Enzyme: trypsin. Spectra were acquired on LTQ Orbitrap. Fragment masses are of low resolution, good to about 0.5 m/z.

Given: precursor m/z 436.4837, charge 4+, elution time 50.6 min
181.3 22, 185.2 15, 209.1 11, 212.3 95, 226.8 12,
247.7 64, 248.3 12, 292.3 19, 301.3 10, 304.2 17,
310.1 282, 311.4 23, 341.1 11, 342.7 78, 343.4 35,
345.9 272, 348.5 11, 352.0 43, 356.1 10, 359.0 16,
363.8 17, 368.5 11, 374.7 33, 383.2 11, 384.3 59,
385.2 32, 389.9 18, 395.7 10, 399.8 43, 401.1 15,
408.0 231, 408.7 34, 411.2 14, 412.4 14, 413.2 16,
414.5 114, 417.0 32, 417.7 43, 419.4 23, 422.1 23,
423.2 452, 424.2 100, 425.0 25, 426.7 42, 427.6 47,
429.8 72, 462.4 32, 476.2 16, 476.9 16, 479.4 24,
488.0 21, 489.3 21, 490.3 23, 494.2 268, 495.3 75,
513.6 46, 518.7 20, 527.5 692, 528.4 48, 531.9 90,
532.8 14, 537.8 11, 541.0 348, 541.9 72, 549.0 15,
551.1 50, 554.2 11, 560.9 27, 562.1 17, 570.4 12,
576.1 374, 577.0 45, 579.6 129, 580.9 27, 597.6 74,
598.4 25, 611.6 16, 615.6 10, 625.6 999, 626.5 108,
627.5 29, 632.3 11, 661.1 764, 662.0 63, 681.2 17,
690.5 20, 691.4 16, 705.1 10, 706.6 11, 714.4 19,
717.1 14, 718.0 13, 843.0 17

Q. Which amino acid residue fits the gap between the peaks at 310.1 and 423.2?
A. The interval measures 113.1 and matches leucine or isoleucine (L/I), residue mass 113.1.

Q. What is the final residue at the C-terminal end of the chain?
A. R, arginine.

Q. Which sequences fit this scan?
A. YGAHNYHPLPVALER[Label:13C(6)] (confidence 99%)

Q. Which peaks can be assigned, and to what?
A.
mz,ion
212.3,y3(2+)
310.1,y2
345.9,y6(2+) or b9-18(3+)
422.1,b7(2+)
423.2,y3
424.2,y3 M+1
494.2,y4
495.3,y4 M+1
527.5,b9(2+) or y14(3+)
576.1,b10(2+)
625.6,b11(2+)
661.1,b12(2+)

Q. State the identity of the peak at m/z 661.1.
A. m/z 661.1 is labelled b12(2+), which refers to the first 12 residues (YGAHNYHPLPVA), charge 2+.